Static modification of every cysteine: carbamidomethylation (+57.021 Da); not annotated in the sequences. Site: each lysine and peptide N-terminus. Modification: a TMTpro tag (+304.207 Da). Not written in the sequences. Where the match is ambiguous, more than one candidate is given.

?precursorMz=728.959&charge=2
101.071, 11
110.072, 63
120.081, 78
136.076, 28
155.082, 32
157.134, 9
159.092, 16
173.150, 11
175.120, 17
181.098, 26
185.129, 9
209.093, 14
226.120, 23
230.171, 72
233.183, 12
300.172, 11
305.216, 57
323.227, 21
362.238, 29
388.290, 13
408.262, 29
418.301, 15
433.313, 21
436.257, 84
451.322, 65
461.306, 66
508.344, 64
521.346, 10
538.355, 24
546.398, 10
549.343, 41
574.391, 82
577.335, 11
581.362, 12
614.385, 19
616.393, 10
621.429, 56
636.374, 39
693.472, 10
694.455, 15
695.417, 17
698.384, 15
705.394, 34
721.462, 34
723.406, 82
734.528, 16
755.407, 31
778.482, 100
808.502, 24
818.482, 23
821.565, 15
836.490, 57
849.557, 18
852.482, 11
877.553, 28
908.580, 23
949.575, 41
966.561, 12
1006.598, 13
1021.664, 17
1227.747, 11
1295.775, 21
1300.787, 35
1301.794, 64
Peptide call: MLSSILGK
Reliability: near certain, 99%
Other contenders: none
Formula: C53[13C]14H119N11[15N]4O17S; Theoretical neutral mass: 1455.8980 Da; Share of listed intensity explained: 39%; Protein match: SHC-transforming protein 3 (Shc3, Q61120); Taxon: Mus musculus; Stretches of unproven order: none
What each peak is:
101.071, 11 [?]
110.072, 63 [?]
120.081, 78 [?]
136.076, 28 [?]
155.082, 32 [?]
157.134, 9 [?]
159.092, 16 [?]
173.150, 11 [?]
175.120, 17 [?]
181.098, 26 [?]
185.129, 9 [?]
209.093, 14 [?]
226.120, 23 [?]
230.171, 72 [?]
233.183, 12 [?]
300.172, 11 [?]
305.216, 57 [cleaved tag]
323.227, 21 [?]
362.238, 29 [?]
388.290, 13 [?]
408.262, 29 [a1]
418.301, 15 [?]
433.313, 21 [y1-H2O]
436.257, 84 [b1]
451.322, 65 [y1]
461.306, 66 [?]
508.344, 64 [y2]
521.346, 10 [a2]
538.355, 24 [?]
546.398, 10 [?]
549.343, 41 [b2]
574.391, 82 [?]
577.335, 11 [?]
581.362, 12 [?]
614.385, 19 [?]
616.393, 10 [?]
621.429, 56 [y3]
636.374, 39 [b3]
693.472, 10 [?]
694.455, 15 [?]
695.417, 17 [a4]
698.384, 15 [?]
705.394, 34 [b4-H2O]
721.462, 34 [?]
723.406, 82 [b4]
734.528, 16 [?]
755.407, 31 [?]
778.482, 100 [?]
808.502, 24 [?]
818.482, 23 [b5-H2O]
821.565, 15 [?]
836.490, 57 [b5]
849.557, 18 [?]
852.482, 11 [?]
877.553, 28 [?]
908.580, 23 [y6]
949.575, 41 [b6]
966.561, 12 [?]
1006.598, 13 [b7]
1021.664, 17 [y7]
1227.747, 11 [?]
1295.775, 21 [?]
1300.787, 35 [?]
1301.794, 64 [?]

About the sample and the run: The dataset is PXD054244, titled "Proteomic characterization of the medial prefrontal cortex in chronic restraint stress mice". This one is from Mus musculus. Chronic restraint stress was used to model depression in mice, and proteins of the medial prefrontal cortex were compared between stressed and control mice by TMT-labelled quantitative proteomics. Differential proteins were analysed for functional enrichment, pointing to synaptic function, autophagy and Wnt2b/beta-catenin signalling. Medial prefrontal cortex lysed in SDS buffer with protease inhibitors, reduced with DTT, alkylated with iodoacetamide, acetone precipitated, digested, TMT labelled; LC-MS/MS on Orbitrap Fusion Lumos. Sample details: material: medial prefrontal cortex. The digest was prepared with trypsin. The mass spectrometer was Orbitrap Fusion Lumos.